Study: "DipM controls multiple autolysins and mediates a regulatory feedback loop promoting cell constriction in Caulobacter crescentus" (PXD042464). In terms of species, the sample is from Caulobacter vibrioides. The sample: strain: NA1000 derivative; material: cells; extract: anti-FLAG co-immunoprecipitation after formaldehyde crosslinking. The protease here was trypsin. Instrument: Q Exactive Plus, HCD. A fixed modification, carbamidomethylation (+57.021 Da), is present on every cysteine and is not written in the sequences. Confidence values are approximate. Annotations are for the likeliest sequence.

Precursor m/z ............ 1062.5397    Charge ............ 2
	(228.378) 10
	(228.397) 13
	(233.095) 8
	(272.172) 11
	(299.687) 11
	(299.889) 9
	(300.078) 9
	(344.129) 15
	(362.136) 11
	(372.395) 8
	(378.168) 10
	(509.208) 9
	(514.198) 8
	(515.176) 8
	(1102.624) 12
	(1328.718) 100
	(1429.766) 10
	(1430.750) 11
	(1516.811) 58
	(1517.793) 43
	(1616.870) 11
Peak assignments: 272.172 = y2 +PR, 1102.624 = y10, 1328.718 = y12 +PE, 1429.766 = y13 +T, 1516.811 = y14 +S, 233.095 = b2 +MT, 362.136 = b3 +E, 509.208 = b4 +F, 344.129 = b3-H2O, 378.168 = int. TEF
Putative IDs: {"MTEFVSTPEGLELASLFPR": 0.90}
Elemental formula: C96H150N22O30S
Monoisotopic mass: 2123.0609 Da
Explained intensity: 63%
Bond coverage: 8 of 18
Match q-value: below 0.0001
Protein's organism: Caulobacter vibrioides